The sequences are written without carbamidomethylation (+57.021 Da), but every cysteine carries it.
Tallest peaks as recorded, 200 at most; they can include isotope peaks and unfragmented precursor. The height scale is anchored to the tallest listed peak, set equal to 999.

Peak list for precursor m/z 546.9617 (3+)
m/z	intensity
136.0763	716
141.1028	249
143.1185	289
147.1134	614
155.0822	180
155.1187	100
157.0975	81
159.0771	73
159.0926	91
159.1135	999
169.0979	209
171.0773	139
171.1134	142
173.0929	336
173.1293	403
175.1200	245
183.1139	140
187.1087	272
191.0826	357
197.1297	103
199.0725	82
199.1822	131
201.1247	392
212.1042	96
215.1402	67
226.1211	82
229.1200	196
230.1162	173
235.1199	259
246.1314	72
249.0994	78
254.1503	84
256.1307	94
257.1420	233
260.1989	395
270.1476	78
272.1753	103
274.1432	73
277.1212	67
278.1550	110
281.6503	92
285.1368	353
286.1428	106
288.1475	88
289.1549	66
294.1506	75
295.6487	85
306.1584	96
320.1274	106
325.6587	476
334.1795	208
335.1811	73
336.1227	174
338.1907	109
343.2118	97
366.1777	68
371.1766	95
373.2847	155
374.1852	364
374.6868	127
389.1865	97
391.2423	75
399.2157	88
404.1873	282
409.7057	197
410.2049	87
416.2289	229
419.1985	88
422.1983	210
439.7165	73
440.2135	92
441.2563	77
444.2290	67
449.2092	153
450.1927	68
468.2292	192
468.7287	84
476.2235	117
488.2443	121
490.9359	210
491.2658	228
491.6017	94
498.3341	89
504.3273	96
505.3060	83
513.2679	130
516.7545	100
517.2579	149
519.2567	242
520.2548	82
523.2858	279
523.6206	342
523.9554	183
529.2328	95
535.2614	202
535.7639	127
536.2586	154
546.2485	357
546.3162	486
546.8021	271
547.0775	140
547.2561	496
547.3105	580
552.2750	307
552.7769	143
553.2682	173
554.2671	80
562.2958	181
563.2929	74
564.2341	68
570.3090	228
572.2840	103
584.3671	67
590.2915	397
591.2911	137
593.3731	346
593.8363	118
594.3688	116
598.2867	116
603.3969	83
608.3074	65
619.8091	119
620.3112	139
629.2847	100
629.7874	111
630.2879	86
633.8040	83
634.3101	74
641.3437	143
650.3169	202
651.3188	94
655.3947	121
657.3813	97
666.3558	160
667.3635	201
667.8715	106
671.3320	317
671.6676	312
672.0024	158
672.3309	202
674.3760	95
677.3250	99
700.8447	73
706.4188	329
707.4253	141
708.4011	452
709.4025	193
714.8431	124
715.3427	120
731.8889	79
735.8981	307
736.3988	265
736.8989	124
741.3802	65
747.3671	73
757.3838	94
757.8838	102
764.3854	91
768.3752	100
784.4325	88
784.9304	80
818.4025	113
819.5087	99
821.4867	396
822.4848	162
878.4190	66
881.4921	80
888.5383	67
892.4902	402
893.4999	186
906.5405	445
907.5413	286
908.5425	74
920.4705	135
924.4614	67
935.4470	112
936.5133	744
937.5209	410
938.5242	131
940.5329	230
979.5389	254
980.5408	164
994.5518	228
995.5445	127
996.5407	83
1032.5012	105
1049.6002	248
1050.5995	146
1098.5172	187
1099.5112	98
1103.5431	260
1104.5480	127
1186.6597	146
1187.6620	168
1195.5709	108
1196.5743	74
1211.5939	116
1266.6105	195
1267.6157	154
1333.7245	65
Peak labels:
- y1+ +K, 147.1134
- y2+ +L, 260.1989
- y3+ +L, 373.2847
- y5+ +GY, 593.3731
- y6+ +D, 708.4011
- y7+ +L, 821.4867
- y8+ +D, 936.5133
- y9+ +I, 1049.6002
- y10+ +H, 1186.6597
- y10++, 593.8363
- y11+ +F, 1333.7245
- y11++, 667.3635
- y12++ +H, 735.8981
- y12+++, 490.9359
- y13++ +P, 784.4325
- y13+++, 523.2858
- b2+ +AP, 169.0979
- b3+ +H, 306.1584
- b5+ +FH, 590.2915
- b5++, 295.6487
- b7+ +ID, 818.4025
- b7++, 409.7057
- b10+ +LDG, 1103.5431
- b10++, 552.2750
- b11+ +Y, 1266.6105
- b11++, 633.8040
- b3-H2O+, 288.1475
- b5-H2O+, 572.2840
- a2+, 141.1028
- a5+, 562.2958
- LDG internal, 286.1428
- GYL internal, 334.1795
- DGY internal, 336.1227
- HFH internal, 422.1983
- LDGY internal, 449.2092
- PHFHID internal, 747.3671
- immonium Y, 136.0763
- GYL internal 13C, 335.1811
- b7++ 13C, 410.2049
- y12+++ 13C, 491.2658
- y12+++ 13C2, 491.6017
- y13+++ 13C, 523.6206
- y13+++ 13C2, 523.9554
- b10++ 13C, 552.7769
- b5+ 13C, 591.2911
- b11++ 13C, 634.3101
- y11++ 13C, 667.8715
- y6+ 13C, 709.4025
- y12++ 13C, 736.3988
- y12++ 13C2, 736.8989
- y13++ 13C, 784.9304
- y7+ 13C, 822.4848
- y8+ 13C, 937.5209
- y8+ 13C2, 938.5242
- y9+ 13C, 1050.5995
- b10+ 13C, 1104.5480
- y10+ 13C, 1187.6620
- b11+ 13C, 1267.6157
Suggested sequence: APHFHIDLDGYLLK
Estimated confidence: firm
Modifications: none
Elemental formula: C78H115N19O20
Monoisotopic mass: 1637.8566 Da
Cleavages seen: 13 of 13
Organism: Homo sapiens
Neutral mass: 1637.863 Da
Residues the ladder does not order: none

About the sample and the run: Sample from Homo sapiens. Sample details: material: decellularized lung tissue. The peptides come from proteins digested with trypsin. These are HCD spectra acquired on Orbitrap Fusion Lumos.